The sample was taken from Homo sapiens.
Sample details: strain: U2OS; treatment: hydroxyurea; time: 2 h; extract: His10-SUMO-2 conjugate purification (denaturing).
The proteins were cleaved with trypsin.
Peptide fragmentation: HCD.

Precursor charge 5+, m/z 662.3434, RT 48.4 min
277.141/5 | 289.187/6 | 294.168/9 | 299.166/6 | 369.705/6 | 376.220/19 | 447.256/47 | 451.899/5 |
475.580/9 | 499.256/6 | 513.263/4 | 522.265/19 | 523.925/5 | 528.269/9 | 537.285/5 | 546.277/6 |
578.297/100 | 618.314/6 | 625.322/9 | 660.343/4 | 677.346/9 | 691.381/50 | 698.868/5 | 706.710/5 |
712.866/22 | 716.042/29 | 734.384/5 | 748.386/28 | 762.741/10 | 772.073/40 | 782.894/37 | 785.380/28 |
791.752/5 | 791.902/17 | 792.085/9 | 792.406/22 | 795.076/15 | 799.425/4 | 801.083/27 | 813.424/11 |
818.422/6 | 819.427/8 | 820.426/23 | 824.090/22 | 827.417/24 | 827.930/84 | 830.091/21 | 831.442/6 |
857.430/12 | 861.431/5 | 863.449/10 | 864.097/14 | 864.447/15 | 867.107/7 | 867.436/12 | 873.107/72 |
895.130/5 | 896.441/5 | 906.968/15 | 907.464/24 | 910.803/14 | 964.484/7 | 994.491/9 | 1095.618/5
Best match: HRPSFLGC[+57.0215]RELAASAPARPAPASSEIMASAAK (0.99)
Mods: carbamidomethylation on C8; Molecular formula: C141H231N45O43S2; Backbone bonds with an ion: 17 of 31; Protein match: E3 ubiquitin-protein ligase Topors (TOPORS, Q9NS56); Protein positions: 42-73; Organism: Homo sapiens; Precursor neutral mass: 3306.681 Da
Assignments: 578.297 = y6, 827.930 = y17++, 873.107 = b25+++, 691.381 = y7, 447.256 = y5, 772.073 = b22+++, 782.894 = b14-H2O++, 716.042 = b20+++, 748.386 = b13++, 801.083 = b23+++, 827.417 = b15++, 907.464 = y9, 820.426 = y8, 712.866 = b12++, 792.406 = b14++ M+1, 830.091 = b24+++, 376.220 = y4, 791.902 = b14++, 906.968 = y19++, 910.803 = b26+++, 857.430 = y26+++, 867.436 = b16-NH3++, 863.449 = y18++, 677.346 = b11++, 475.580 = b12+++, 625.322 = b5, 294.168 = b2, 528.269 = b14+++, 994.491 = y10, 819.427 = y17-NH3++, 499.256 = b13+++, 289.187 = y3, 818.422 = b15-H2O++, 369.705 = b6++, 451.899 = b11+++, 277.141 = b2-NH3, 895.130 = y27+++